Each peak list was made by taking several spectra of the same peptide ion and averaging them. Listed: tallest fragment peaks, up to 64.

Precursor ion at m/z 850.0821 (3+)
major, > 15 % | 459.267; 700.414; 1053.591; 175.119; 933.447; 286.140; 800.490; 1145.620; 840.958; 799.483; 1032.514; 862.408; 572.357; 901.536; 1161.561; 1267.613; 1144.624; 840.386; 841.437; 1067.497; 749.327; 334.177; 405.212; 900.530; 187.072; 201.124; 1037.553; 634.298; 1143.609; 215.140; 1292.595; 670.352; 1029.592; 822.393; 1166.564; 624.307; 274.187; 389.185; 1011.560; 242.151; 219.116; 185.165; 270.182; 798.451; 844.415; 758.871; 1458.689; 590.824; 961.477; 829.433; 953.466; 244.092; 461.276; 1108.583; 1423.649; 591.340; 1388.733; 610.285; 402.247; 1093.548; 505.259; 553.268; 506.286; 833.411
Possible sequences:
#1 RVIEGDKNVNMMEVAIDEAC[+57.0215]VR (prob. 99%)
PTMs: carbamidomethylation on C20 | Formula: C104H178N32O36S3 | From protein: Phosphate-specific transport system accessory protein PhoU (phoU, P0A9K7) | Residues: 53-74 | Order taken from the database: R1-D6, N8-V9, A19-C20
Annotated peaks:
y1: 175.119
y2: 274.187
y4: 505.259
b9++: 506.286
y5: 634.298
b6: 670.352
y6: 749.327
b13++: 758.871
b7: 798.451
parent-NH3+++: 844.415
y7: 862.408
y8: 933.447
b9: 1011.560
y9: 1032.514
b10-NH3: 1108.583
y10: 1161.561
y11: 1292.595
y12: 1423.649

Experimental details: Taxon: Escherichia coli. The spectra were recorded with HCD fragmentation.